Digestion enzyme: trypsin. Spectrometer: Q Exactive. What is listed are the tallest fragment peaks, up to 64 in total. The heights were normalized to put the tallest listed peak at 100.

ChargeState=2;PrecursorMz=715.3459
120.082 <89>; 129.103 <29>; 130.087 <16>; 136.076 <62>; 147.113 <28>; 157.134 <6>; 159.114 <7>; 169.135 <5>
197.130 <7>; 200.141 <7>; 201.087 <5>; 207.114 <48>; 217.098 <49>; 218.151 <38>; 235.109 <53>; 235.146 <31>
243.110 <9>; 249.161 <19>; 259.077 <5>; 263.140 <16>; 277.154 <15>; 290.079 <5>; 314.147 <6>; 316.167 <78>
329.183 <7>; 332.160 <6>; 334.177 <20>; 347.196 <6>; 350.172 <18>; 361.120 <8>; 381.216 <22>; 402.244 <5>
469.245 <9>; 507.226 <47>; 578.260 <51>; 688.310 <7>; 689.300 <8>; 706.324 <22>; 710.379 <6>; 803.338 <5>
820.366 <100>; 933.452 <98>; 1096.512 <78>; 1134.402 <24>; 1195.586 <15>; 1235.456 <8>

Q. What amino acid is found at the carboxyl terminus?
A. K, lysine.

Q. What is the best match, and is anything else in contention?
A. FSVYLNQAC(+57.02)EAK
Estimated probability: 0.99

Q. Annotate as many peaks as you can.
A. 147.113 is y1; 218.151 is y2; 347.196 is y3; 507.226 is y4; 578.260 is y5; 706.324 is y6; 820.366 is y7; 933.452 is y8; 1096.512 is y9; 1195.586 is y10; 235.109 is b2; 334.177 is b3; 129.103 is y1-18; 130.087 is y1-17; 200.141 is y2-18; 329.183 is y3-18; 688.310 is y6-18; 689.300 is y6-17; 803.338 is y7-17; 217.098 is b2-18; 316.167 is b3-18; 207.114 is a2; 201.087 is internal EA; 235.146 is internal VY-28; 243.110 is internal NQ; 249.161 is internal YL-28; 263.140 is internal VY; 277.154 is internal YL; 314.147 is internal NQA; 332.160 is internal SVY-18; 350.172 is internal SVY; 361.120 is internal AC(+57.02)E; 120.082 is F immonium; 136.076 is Y immonium